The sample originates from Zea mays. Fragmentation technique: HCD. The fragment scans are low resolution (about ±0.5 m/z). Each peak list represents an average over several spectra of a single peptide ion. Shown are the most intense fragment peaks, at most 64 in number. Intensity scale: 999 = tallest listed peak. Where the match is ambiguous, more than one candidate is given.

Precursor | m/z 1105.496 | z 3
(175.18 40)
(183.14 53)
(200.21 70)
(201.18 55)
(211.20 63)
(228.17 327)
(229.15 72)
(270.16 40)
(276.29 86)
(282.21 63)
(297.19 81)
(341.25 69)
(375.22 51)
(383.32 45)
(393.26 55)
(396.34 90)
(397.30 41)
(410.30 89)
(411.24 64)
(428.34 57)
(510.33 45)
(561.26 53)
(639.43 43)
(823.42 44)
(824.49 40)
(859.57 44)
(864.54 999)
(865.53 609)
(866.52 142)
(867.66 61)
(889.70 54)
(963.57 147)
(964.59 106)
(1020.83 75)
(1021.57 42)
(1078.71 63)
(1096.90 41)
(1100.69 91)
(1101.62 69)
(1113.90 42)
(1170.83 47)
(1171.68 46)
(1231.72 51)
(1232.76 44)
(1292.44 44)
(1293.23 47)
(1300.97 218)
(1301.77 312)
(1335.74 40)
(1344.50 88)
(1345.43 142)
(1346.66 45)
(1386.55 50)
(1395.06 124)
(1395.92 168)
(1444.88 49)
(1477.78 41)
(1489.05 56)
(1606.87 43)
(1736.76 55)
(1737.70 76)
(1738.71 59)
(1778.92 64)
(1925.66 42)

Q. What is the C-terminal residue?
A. Arginine, written R.

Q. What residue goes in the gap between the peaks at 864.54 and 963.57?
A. Gap of 99.03 observed, consistent with residue mass 99.07 for valine (V).

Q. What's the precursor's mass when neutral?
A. Applying (m/z − 1.00728) × 3 yields 3313.466 Da.

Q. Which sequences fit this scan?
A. LNLSVTSPYNADFDGDEMNMHVPQSFETR, very strong

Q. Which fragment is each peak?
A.
175.18: y1
200.21: a2
211.20: b2-17
228.17: b2
276.29: y2
341.25: b3
410.30: b4-18
428.34: b4
510.33: b5-17
639.43: y5
864.54: y7
865.53: y7+i
889.70: y15^2
963.57: y8
964.59: y8+i
1100.69: y9
1101.62: y9+i
1170.83: y20^2
1231.72: y10
1232.76: y10+i
1300.97: y22^2
1344.50: y23^2
1395.06: y24^2

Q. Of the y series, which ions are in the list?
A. y1, y2, y5, y7, y8, y9, y10, y15, y20, y22, y23 and y24.

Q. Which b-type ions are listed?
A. b2, b3 and b4.